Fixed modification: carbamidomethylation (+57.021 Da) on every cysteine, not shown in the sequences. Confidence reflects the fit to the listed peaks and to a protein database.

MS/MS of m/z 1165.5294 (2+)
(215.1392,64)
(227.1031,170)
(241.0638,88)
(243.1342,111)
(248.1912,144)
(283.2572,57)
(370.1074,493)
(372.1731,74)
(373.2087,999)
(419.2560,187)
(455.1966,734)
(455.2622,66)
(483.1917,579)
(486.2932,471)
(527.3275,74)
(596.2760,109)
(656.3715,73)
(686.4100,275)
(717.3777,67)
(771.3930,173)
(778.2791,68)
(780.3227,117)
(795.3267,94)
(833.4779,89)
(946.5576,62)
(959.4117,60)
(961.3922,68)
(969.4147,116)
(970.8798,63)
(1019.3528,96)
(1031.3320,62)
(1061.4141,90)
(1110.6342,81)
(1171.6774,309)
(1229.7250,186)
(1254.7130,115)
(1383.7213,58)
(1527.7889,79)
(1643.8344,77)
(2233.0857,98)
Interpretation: IEEAM(+15.99)DGSET(+79.97)PQLFTVLPEK
Confidence in the match: strong
Close rivals: IEEAM(+15.99)DGS(+79.97)ETPQLFTVLPEK, very weak
Modifications: oxidation on M5 and phosphorylation on T10
Calculated mass: 2329.0437 Da
Precursor error: +0.3 ppm
Intensity explained: 38%
Protein: Splicing factor 3B subunit 2 (SF3B2, Q13435)
Neutral mass: 2329.044 Da
Order not shown by the fragments: I1-E2, A4-T10, P11-Q12, T15-V16, P18-K20
Assigned peaks (top candidate):
(215.1392,64) = a2
(227.1031,170) = ?
(241.0638,88) = ?
(243.1342,111) = b2
(248.1912,144) = ?
(283.2572,57) = ?
(370.1074,493) = ?
(372.1731,74) = b3
(373.2087,999) = y3
(419.2560,187) = ?
(455.1966,734) = ?
(455.2622,66) = ?
(483.1917,579) = ?
(486.2932,471) = y4
(527.3275,74) = ?
(596.2760,109) = ?
(656.3715,73) = ?
(686.4100,275) = y6
(717.3777,67) = ?
(771.3930,173) = ?
(778.2791,68) = ?
(780.3227,117) = ?
(795.3267,94) = ?
(833.4779,89) = y7
(946.5576,62) = y8
(959.4117,60) = ?
(961.3922,68) = ?
(969.4147,116) = ?
(970.8798,63) = ?
(1019.3528,96) = ?
(1031.3320,62) = ?
(1061.4141,90) = b10-H3PO4
(1110.6342,81) = ?
(1171.6774,309) = y10
(1229.7250,186) = ?
(1254.7130,115) = y11-H3PO4
(1383.7213,58) = ?
(1527.7889,79) = ?
(1643.8344,77) = ?
(2233.0857,98) = ?

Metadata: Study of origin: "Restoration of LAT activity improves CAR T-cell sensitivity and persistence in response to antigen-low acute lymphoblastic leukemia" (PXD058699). Sampled organism(s): Homo sapiens. The study asks why CD22BBz CAR T-cells respond poorly to antigen-low leukemia, using SILAC phosphoproteomics. CD22BBz CAR Jurkat cells were co-incubated for 15 minutes with NALM6 cells expressing wild-type or low CD22. Heavy and light CAR-Jurkat cells were mixed per replicate, with label-flip in two of four replicates. The digestion used trypsin. The measurements were made on Q Exactive HF-X. Charge deconvolution was applied to those fragments whose charge was readable.